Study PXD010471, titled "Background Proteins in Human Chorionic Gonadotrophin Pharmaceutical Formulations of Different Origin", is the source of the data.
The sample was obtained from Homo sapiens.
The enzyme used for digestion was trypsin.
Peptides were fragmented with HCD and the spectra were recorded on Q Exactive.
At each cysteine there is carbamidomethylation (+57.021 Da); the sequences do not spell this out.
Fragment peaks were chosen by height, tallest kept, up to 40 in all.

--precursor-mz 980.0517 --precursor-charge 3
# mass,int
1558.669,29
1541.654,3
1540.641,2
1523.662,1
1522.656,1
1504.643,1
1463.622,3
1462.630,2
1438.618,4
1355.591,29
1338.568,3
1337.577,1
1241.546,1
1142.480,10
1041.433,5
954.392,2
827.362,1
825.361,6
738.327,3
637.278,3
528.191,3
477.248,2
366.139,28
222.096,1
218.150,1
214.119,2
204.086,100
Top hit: N[+1581.5551]VTSESTCCVAK picked at isotope +1
Estimated confidence: good
Residues the ladder does not order: C9-V10, A11-K12
Ions assigned:
- 218.15: y2+
- 477.25: y4+
- 637.28: y5+
- 738.33: y6+
- 825.36: y7+
- 954.39: y8+
- 1041.43: y9+
- 1142.48: y10+
- 1241.55: y11+
- 214.12: b2+
- 204.09: HexNAc oxonium
- 366.14: HexHexNAc oxonium
- 528.19: Hex2HexNAc oxonium
- 1355.59: Y0+
- 1558.67: Y1+